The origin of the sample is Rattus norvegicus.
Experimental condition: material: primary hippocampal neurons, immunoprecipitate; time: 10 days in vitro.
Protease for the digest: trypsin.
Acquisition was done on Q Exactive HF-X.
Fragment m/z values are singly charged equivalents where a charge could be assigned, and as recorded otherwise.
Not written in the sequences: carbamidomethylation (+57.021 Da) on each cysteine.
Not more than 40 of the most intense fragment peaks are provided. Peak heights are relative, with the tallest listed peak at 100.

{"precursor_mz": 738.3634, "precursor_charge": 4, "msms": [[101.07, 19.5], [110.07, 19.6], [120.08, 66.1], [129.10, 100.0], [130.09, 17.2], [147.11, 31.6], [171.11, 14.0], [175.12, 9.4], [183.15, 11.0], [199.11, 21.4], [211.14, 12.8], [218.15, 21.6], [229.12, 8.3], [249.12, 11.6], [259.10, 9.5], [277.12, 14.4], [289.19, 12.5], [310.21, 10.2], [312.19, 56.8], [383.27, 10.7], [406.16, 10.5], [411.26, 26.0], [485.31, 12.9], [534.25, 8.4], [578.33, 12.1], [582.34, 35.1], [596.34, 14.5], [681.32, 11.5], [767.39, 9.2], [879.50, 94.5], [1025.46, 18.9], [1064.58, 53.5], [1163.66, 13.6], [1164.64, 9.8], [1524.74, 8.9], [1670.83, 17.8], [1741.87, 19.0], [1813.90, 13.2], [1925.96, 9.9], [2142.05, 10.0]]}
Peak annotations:
- y1 +K, 147.11
- y2 +A, 218.15
- y3 +A, 289.19
- y13 2+, 767.39
- y14 +H, 1670.83
- y15 +A, 1741.87
- y17 +LA, 1925.96
- y19 +TD, 2142.05
- b4, 534.25
- b5 +F, 681.32
- b8 +QTD, 1025.46
- y1-H2O, 129.10
- y1-NH3, 130.09
- int FEE, 406.16
- imm(Q), 101.07
- imm(H), 110.07
- imm(F), 120.08
Putative peptide: KFEEFQTDLAAHEERVNEVNQFAAK
Confidence: high
Other contenders: nothing close
Calculated mass: 2949.4257 Da
Precursor mass error: -0.4 ppm
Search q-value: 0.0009